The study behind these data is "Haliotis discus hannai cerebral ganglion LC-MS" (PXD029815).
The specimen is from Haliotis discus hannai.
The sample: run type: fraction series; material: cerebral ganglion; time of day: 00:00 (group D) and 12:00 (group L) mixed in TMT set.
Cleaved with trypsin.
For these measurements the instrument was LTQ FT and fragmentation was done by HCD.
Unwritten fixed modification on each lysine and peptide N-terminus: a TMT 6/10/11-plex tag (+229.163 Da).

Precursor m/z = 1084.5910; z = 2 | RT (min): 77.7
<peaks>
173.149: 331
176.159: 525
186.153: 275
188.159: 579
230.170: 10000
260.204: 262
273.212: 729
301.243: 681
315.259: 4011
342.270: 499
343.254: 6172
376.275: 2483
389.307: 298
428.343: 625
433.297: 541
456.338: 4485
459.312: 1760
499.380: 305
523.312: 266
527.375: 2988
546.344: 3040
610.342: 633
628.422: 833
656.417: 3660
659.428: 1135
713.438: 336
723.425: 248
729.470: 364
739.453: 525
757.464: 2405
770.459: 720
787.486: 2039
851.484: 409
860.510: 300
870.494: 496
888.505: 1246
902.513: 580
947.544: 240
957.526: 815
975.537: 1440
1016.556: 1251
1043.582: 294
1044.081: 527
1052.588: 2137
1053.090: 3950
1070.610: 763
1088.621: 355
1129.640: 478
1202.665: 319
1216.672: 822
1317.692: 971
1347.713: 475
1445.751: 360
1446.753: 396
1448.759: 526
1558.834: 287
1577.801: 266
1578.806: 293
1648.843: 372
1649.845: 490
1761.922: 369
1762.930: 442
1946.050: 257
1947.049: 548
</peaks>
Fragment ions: 376.28 y1+ +K | 523.31 y2+ +M[Oxidation] | 610.34 y3+ +S | 723.43 y4+ +L | 851.48 y5+ +Q | 343.25 b1+ +I | 456.34 b2+ +L | 527.38 b3+ +A | 656.42 b4+ +E | 757.46 b5+ +T | 888.51 b6+ +M | 975.54 b7+ +S | 1088.62 b8+ +I | 1202.67 b9+ +N | 1317.69 b10+ +D | 1445.75 b11+ +Q | 1558.83 b12+ +L | 459.31 y2-CH4SO+ | 546.34 y3-CH4SO+ | 659.43 y4-CH4SO+ | 787.49 y5-CH4SO+ | 902.51 y6-CH4SO+ | 1016.56 y7-CH4SO+ | 1129.64 y8-CH4SO+ | 1216.67 y9-CH4SO+ | 1347.71 y10-CH4SO+ | 1448.76 y11-CH4SO+ | 1577.80 y12-CH4SO+ | 1648.84 y13-CH4SO+ | 1761.92 y14-CH4SO+ | 739.45 b5-H2O+ | 870.49 b6-H2O+ | 957.53 b7-H2O+ | 1070.61 b8-H2O+ | 315.26 a1+ | 428.34 a2+ | 499.38 a3+ | 628.42 a4+ | 729.47 a5+ | 860.51 a6+ | 947.54 a7+ | 1052.59 precursor-CH4SO++ | 230.17 intact tag | 1053.09 precursor-CH4SO++ iso1 | 1446.75 b11+ iso1 | 1578.81 y12-CH4SO+ iso1 | 1649.85 y13-CH4SO+ iso1 | 1762.93 y14-CH4SO+ iso1
Best candidate: ILAETMSINDQLSM[Oxidation]K (confident, 99%)
Chemical formula: C87[13C]8H164N20[15N]2O30S2
Calculated monoisotopic mass: 2167.1634 Da
Precursor mass error: +1.9 ppm
Share of listed intensity explained: 90%
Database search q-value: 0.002
Observed mass: 2167.167 Da
Residues the ladder does not order: none